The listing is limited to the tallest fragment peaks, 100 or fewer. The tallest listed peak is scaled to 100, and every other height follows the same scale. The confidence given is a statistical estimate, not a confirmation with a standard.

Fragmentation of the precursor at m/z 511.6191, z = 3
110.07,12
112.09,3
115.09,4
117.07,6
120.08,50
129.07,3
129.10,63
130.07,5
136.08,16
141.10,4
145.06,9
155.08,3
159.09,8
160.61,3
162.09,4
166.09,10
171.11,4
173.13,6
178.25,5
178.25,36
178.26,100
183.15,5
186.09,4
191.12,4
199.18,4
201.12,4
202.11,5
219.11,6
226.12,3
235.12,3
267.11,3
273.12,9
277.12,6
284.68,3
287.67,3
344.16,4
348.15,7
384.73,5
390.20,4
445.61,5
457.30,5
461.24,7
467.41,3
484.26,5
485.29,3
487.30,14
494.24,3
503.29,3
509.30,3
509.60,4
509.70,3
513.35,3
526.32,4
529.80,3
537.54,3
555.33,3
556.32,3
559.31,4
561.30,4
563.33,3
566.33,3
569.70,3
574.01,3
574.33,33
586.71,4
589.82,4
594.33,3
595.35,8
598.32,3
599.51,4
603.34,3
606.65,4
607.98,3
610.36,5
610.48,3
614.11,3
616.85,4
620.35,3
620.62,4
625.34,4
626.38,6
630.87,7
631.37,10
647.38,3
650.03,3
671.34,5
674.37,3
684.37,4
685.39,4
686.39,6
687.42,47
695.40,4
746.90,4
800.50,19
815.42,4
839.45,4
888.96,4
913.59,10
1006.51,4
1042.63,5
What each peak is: 487.30: y4; 574.33: y5; 287.67: y5²⁺; 687.42: y6; 800.50: y7; 913.59: y8; 457.30: y8²⁺; 1042.63: y9; 595.35: y10²⁺; 630.87: y11²⁺; 145.06: b2; 273.12: b3; 344.16: b4; 129.10: y1-H2O; 556.32: y5-H2O; 686.39: y12-NH3²⁺; 117.07: a2; 348.15: internal AFE; 390.20: internal FEL; 461.24: internal AFEL; 503.29: internal FELI; 112.09: Imm-R-NH3; 120.08: Imm-F; 631.37: y11²⁺ iso1
Match: SGQAFELILSPRSK - almost certain, 99%
Modifications: none
Chemical formula: C68H113N19O21
Calculated monoisotopic mass: 1531.8358 Da
Precursor mass error: -0.2 ppm
Explained intensity: 43%
Bond coverage: 9 of 13
Source protein: Stathmin (STMN1, P16949)
Location: 16-29

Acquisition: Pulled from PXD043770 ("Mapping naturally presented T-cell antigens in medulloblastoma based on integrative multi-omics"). Source species: Homo sapiens. The peptides went into the measurement without being digested by a protease. Instrument used: Orbitrap Fusion Lumos. Fragmentation used: HCD.